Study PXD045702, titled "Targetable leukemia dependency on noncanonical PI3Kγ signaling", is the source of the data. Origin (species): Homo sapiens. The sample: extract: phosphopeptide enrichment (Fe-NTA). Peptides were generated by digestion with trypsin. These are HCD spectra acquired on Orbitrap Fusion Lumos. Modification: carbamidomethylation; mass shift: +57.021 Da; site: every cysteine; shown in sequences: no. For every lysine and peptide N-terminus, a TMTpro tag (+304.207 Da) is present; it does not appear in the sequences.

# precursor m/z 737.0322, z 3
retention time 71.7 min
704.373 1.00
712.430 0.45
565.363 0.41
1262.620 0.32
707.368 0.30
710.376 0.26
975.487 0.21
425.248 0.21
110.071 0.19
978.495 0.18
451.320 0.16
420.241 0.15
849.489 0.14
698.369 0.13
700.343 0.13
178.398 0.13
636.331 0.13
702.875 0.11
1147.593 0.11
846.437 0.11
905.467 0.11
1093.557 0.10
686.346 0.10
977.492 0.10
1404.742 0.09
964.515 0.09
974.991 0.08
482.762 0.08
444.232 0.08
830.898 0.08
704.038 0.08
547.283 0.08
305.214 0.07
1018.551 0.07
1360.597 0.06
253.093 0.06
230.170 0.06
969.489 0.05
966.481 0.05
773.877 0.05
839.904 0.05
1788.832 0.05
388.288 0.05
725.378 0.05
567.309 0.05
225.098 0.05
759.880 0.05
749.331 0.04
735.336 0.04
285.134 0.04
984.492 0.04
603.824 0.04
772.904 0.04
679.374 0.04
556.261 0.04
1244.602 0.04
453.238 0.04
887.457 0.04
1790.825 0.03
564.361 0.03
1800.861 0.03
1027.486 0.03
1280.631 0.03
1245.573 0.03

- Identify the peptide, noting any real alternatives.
  DFS(ph)APTLEDHFNK (0.98)

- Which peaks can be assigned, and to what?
  451.320 y1 | 565.363 y2 | 712.430 y3 | 849.489 y4 | 425.248 y4++ | 964.515 y5 | 482.762 y5++ | 1093.557 y6 | 547.283 y6++ | 603.824 y7++ | 1404.742 y9 | 702.875 y9++ | 420.241 b1 | 567.309 b2 | 1245.573 b8 | 1360.597 b9 | 749.331 b10++ | 772.904 y11-H3PO4++ | 846.437 y12-H3PO4++ | 636.331 b3-H3PO4 | 707.368 b4-H3PO4 | 905.467 b6-H3PO4 | 1018.551 b7-H3PO4 | 1147.593 b8-H3PO4 | 1262.620 b9-H3PO4 | 700.343 b10-H3PO4++ | 773.877 b11-H3PO4++ | 830.898 b12-H3PO4++ | 704.373 precursor-H3PO4+++ | 225.098 int DH-CO | 253.093 int DH | 285.134 int HF | 556.261 int PTLED | 110.071 immonium H | 305.214 tag ion

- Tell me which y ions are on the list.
  y1, y2, y3, y4, y5, y6, y7 and y9.

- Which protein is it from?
  Microfibrillar-associated protein 1 (MFAP1, P55081), residues 359 to 371.